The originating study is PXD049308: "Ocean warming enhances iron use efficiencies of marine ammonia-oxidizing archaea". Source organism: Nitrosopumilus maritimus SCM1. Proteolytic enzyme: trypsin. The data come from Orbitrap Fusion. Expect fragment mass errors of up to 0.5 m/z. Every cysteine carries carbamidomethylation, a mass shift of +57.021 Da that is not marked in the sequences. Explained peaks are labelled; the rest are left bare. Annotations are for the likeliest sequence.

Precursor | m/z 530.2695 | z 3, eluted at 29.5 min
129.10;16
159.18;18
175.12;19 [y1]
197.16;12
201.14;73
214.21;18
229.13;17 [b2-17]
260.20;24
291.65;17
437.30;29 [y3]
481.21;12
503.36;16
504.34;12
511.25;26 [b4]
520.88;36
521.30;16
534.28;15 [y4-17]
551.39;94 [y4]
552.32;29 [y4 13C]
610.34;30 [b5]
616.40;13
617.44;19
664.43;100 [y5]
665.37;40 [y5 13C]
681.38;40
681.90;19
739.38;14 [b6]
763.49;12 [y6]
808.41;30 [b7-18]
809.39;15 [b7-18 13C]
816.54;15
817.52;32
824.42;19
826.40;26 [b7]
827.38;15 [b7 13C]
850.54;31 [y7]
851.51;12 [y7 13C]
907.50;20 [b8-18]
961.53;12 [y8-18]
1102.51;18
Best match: MNHQVESVLNYVR (very strong)
Elemental formula: C68H109N21O21S | Calculated monoisotopic mass: 1587.7828 Da | Precursor error: +2.5 ppm | From protein: Histidine kinase (Nmar_1247, A9A1G4) | Protein's organism: Nitrosopumilus maritimus | Residues the ladder does not order: M1-Q4, Y11-V12